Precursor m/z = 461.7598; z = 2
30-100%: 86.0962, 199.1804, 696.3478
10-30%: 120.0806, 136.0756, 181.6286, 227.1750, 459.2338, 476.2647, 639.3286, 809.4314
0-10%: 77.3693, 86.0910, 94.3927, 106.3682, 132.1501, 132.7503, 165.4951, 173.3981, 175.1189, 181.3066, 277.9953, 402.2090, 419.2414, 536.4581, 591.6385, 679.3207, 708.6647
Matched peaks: [(175.12, "y1"), (419.24, "y3"), (476.26, "y4"), (639.33, "y5"), (696.35, "y6"), (809.43, "y7"), (227.18, "b2"), (402.21, "y3-17"), (459.23, "y4-17"), (679.32, "y6-17"), (199.18, "a2"), (86.10, "L/I immonium"), (120.08, "F immonium"), (136.08, "Y immonium")]
Possible identities:
1. LLGYGPFR | very high, 99%
Mods: none
Elemental formula: C45H67N11O10
Monoisotopic mass: 921.5072 Da
Precursor mass error: -2.4 ppm
Backbone bonds with an ion: 6 of 7
Precursor neutral mass: 921.505 Da

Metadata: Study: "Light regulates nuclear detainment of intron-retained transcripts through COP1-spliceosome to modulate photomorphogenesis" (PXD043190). Organism: Arabidopsis thaliana. Experimental condition: genotype: DCS1 overexpression (YFP tag); treatment: immunoprecipitation bait DCS1 (YFP tag). Digestion of the proteins employed trypsin. Fragmentation: HCD; instrument: Orbitrap Fusion.